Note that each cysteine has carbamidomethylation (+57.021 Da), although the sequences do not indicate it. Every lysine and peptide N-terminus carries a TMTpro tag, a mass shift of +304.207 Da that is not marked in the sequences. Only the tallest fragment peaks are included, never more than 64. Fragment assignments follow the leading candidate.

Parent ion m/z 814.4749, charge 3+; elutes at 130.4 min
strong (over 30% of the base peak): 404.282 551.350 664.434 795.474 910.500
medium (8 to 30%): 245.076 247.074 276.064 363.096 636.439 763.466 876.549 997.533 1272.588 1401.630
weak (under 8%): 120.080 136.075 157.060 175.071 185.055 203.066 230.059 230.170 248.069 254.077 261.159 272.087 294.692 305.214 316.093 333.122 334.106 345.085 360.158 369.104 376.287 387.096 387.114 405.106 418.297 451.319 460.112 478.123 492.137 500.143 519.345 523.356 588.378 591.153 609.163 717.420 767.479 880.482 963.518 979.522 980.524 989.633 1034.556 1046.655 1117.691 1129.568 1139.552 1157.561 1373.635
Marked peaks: 451.319 y1 +K | 588.378 y2 +H | 294.692 y2++ | 717.420 y3 +E | 880.482 y4 +Y | 418.297 b1 +L | 519.345 b2 +T | 763.466 b4 +PF | 876.549 b5 +I | 989.633 b6 +L | 1046.655 b7 +G | 1117.691 b8 +A | 963.518 y5-CH4SO | 1034.556 y6-CH4SO | 120.080 immonium F | 136.075 immonium Y | 305.214 tag ion
Sequences that fit:
* LTPFILGALIAM[Oxidation]YEHK (confidence 0.90)
PTMs: oxidation on M12
Formula: C103[13C]14H187N21[15N]4O28S
Calculated mass: 2440.4049 Da
Error: -0.8 ppm
Bonds covered: 11 of 15
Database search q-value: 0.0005
Protein match: Glucose-6-phosphate isomerase (Gpi, P06745)
Organism: Mus musculus
Precursor neutral mass: 2440.403 Da
Order not shown by the fragments: P3-F4, L9-M12

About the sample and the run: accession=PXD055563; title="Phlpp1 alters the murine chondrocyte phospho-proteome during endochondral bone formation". Sample organism: Mus musculus. Recorded for this sample: material: chondrocytes; extract: total protein (unenriched); fraction: 09. The digesting enzyme was trypsin. Instrument = Orbitrap Fusion Lumos.